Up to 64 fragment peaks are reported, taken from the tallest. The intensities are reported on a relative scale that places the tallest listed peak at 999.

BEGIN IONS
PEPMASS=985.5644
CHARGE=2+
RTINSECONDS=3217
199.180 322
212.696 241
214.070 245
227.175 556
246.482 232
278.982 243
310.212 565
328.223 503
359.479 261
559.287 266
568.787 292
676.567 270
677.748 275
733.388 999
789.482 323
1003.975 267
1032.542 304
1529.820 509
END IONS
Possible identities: {"IITLPVSLTGLEPGDAVFK": "90%"}
Modified residues: none
Formula: C92H152N20O27
Theoretical neutral mass: 1969.1136 Da
Error: +0.3 ppm
Bonds covered: 5 of 18
From protein: Putative arsenical pump-driving ATPase (CT1945, Q46366)
Identified fragments: 199.180: a2+ | 227.175: b2+ | 310.212: b3-H2O+ | 328.223: b3+ | 733.388: y7+ | 1032.542: y10+ | 1529.820: y15+

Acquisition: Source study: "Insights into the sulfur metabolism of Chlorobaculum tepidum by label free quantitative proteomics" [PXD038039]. The biological material was derived from Chlorobaculum tepidum TLS. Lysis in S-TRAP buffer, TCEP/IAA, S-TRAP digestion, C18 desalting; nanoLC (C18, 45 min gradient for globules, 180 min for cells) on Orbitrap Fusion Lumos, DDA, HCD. Conditions of this sample: material: extracellular sulfur globules; time: 20 hours post incubation. Protein cleavage by trypsin. Ions fragmented via HCD.